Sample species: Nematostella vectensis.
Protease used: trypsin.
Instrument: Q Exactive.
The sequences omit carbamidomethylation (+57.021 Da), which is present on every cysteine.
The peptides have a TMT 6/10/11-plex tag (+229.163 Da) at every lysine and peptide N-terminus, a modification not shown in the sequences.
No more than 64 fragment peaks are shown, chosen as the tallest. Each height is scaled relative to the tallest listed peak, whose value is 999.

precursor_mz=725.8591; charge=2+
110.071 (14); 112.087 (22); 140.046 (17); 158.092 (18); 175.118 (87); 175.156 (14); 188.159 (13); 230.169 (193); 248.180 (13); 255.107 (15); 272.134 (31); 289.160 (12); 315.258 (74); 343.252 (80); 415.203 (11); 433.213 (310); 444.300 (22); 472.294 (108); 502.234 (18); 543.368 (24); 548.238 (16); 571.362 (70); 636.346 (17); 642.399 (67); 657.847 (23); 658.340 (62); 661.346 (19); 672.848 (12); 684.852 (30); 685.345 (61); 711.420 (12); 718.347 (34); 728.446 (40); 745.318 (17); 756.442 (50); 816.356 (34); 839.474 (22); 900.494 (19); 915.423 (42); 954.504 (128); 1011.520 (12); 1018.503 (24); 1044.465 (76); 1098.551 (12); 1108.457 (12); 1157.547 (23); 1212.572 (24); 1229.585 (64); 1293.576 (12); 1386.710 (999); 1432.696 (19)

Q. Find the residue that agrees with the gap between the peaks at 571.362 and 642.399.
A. Observed 71.037, residue mass 71.037, matched to alanine (A).

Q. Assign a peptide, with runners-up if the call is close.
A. IEVANM[Oxidation]DGSNR (0.99)

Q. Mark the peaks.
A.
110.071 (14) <?>; 112.087 (22) <Imm-R-17>; 140.046 (17) <?>; 158.092 (18) <y1-17>; 175.118 (87) <y1>; 175.156 (14) <?>; 188.159 (13) <?>; 230.169 (193) <tag ion>; 248.180 (13) <?>; 255.107 (15) <?>; 272.134 (31) <y2-17>; 289.160 (12) <y2>; 315.258 (74) <a1>; 343.252 (80) <b1>; 415.203 (11) <y4-18>; 433.213 (310) <y4>; 444.300 (22) <a2>; 472.294 (108) <b2>; 502.234 (18) <?>; 543.368 (24) <a3>; 548.238 (16) <y5>; 571.362 (70) <b3>; 636.346 (17) <?>; 642.399 (67) <b4>; 657.847 (23) <?>; 658.340 (62) <?>; 661.346 (19) <?>; 672.848 (12) <?>; 684.852 (30) <?>; 685.345 (61) <?>; 711.420 (12) <?>; 718.347 (34) <?>; 728.446 (40) <a5>; 745.318 (17) <y7-64>; 756.442 (50) <b5>; 816.356 (34) <y8-64>; 839.474 (22) <b6-64>; 900.494 (19) <?>; 915.423 (42) <y9-64>; 954.504 (128) <b7-64>; 1011.520 (12) <b8-64>; 1018.503 (24) <b7>; 1044.465 (76) <y10-64>; 1098.551 (12) <b9-64>; 1108.457 (12) <y10>; 1157.547 (23) <?>; 1212.572 (24) <?>; 1229.585 (64) <?>; 1293.576 (12) <?>; 1386.710 (999) <?>; 1432.696 (19) <?>

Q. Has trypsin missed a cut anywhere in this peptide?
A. Zero missed sites.

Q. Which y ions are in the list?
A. y1, y2, y4, y5 and y10.